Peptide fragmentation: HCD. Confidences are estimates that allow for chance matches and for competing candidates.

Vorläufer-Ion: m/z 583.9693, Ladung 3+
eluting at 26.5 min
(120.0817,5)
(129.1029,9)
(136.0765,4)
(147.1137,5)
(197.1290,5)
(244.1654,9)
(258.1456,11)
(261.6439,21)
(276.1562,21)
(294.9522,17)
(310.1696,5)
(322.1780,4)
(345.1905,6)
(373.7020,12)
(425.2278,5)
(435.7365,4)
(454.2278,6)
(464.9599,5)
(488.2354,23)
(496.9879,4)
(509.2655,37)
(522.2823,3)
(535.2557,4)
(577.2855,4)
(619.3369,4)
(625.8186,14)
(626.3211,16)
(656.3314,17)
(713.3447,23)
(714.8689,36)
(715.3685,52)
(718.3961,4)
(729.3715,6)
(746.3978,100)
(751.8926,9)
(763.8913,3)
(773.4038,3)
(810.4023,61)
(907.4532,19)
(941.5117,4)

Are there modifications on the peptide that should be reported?
Yes, the following: cyclisation to pyroglutamate on the N-terminus.

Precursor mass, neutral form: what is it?
It is 1748.886 Da, since (m/z − 1.00728) × 3 gives that value.

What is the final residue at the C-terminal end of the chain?
Residue: lysine (K).

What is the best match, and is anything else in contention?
{"[-17.0265]-QLPPGRGGPPPGPAPDEK": 0.99}

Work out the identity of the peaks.
129.1029,y(1)-H2O
147.1137,y(1)
197.1290,a(2)
258.1456,y(2)-H2O
276.1562,y(2)
322.1780,b(3)
345.1905,b(7)(2+)
373.7020,b(8)(2+)
425.2278,int. PGRGG
454.2278,y(9)(2+)
488.2354,y(4)
509.2655,y(16)(3+)
522.2823,int. PPGRGG
535.2557,int. PGPAPD
656.3314,y(6)
713.3447,y(7)
714.8689,y(15)(2+)
715.3685,y(15)(2+) M+1
729.3715,b(8)-NH3
746.3978,b(8)
810.4023,y(8)
907.4532,y(9)